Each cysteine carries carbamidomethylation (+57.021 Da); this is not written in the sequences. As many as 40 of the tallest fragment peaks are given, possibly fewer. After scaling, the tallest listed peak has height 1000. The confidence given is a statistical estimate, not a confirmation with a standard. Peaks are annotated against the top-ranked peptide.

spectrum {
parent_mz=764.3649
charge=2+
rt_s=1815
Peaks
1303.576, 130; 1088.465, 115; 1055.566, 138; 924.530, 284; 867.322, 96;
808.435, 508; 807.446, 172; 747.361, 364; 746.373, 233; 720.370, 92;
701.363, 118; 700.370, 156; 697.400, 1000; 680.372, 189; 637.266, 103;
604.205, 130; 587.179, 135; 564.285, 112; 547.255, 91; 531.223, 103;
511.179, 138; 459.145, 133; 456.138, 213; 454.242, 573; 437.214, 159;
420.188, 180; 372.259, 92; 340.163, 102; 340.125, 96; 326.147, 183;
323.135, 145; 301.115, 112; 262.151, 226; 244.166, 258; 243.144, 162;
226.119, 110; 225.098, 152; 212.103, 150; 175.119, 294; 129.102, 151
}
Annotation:
y2 244.17
y3 372.26
y6 697.40
y8 924.53
y9 1055.57
b6 604.21
y1-H2O 129.10
y6-NH3 680.37
y7-NH3 808.44
b5-NH3 456.14
b6-NH3 587.18
ADN internal 301.12
PNN internal 326.15
QPN internal 340.16
PNNK internal 454.24
Matches: {"GDADNMVQPNNKPK": 0.90}
Mass error: +0.3 ppm; Matched intensity: 52%; Cleavages seen: 5 of 13; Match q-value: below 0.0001; Protein: Uncharacterized protein (g.3613, A0A1B6EWE3); Protein positions: 45-58; Observed mass: 1526.715 Da; Residues the ladder does not order: G1-N5, V7-Q8, P9-N11, P13-K14

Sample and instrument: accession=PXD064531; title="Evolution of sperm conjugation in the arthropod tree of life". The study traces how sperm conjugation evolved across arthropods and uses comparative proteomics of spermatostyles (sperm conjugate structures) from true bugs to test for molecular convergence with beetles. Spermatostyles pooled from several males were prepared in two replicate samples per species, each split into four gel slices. Experimental condition: organism: Cuerna striata; material: spermatostyles (pooled from several males); extract: SDS-PAGE gel slice, in-gel tryptic digest; fraction: gel slice 4. Digest: trypsin. Measured on Orbitrap Fusion Lumos.